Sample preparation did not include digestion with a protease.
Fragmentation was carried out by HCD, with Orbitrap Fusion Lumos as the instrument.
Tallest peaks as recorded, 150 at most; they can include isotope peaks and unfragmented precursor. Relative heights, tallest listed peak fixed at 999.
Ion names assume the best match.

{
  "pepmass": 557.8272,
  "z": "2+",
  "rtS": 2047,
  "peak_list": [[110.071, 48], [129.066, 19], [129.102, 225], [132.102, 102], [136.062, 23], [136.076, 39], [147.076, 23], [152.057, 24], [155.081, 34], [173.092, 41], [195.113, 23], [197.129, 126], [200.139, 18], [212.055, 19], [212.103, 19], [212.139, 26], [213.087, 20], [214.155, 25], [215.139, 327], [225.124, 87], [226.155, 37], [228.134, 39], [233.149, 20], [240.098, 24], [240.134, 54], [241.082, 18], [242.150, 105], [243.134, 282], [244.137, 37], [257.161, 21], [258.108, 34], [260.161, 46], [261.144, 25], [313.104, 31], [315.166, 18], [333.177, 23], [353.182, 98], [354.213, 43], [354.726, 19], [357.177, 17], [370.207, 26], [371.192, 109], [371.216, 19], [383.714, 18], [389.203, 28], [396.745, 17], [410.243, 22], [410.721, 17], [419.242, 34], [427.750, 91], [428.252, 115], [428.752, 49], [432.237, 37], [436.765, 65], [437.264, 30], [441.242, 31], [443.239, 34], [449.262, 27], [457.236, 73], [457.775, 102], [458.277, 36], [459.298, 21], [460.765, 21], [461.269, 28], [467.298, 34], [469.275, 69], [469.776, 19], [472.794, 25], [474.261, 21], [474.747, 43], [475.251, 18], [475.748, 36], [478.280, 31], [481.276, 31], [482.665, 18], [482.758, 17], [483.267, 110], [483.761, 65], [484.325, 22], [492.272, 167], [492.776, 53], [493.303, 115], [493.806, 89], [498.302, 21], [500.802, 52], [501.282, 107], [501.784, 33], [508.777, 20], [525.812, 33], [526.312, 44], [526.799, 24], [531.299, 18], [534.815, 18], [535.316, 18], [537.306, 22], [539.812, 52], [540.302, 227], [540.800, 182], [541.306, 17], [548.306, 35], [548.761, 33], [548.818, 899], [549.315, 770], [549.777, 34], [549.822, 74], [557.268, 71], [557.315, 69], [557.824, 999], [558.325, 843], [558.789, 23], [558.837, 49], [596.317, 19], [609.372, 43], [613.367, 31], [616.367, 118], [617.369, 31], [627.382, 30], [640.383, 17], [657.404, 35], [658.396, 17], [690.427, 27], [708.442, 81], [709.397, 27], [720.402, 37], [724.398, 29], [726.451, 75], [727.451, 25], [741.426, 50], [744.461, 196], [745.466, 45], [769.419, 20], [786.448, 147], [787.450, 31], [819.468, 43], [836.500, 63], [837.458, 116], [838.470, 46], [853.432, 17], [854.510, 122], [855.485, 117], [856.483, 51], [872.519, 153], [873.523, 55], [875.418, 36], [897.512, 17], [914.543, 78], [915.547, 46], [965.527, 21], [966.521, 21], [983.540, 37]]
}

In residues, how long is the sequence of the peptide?
Residue count: 9.

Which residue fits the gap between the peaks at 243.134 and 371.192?
Delta = 128.058; match: glutamine (Q) (residue mass 128.059).

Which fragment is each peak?
132.10: y1 +L; 261.14: y2 +E; 389.20: y3 +Q; 616.37: y5 +KV; 744.46: y6 +K; 872.52: y7 +Q; 436.77: y7²⁺; 493.30: y8²⁺ +L; 243.13: b2 +EL; 371.19: b3 +Q; 627.38: b5 +KK; 726.45: b6 +V; 854.51: b7 +Q; 855.49: y7-NH3; 428.25: y7-NH3²⁺; 225.12: b2-H2O; 353.18: b3-H2O; 481.28: b4-H2O; 609.37: b5-H2O; 708.44: b6-H2O; 354.73: b6-H2O²⁺; 836.50: b7-H2O; 419.24: b7-NH3²⁺; 483.76: b8-NH3²⁺; 215.14: a2; 548.82: p-H2O²⁺; 557.82: p²⁺; 200.14: int. VQ-CO; 214.16: int. LQ-CO; 228.13: int. VQ; 240.10: int. QE-H2O; 242.15: int. LQ; 257.16: int. QK; 258.11: int. QE; 357.18: int. VQE; 484.33: int. QKKV; 244.14: b2 13C; 428.75: y7-NH3²⁺ 13C; 437.26: y7²⁺ 13C; 493.81: y8²⁺ 13C; 549.32: p-H2O²⁺ 13C; 549.82: p-H2O²⁺ 13C2; 558.33: p²⁺ 13C; 617.37: y5 13C; 727.45: b6 13C; 745.47: y6 13C; 856.48: y7-NH3 13C; 873.52: y7 13C

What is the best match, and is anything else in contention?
{"ELQKKVQEL": "99%"}

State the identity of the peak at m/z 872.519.
m/z 872.519: y7, the last 7 residues (QKKVQEL), charge 1+.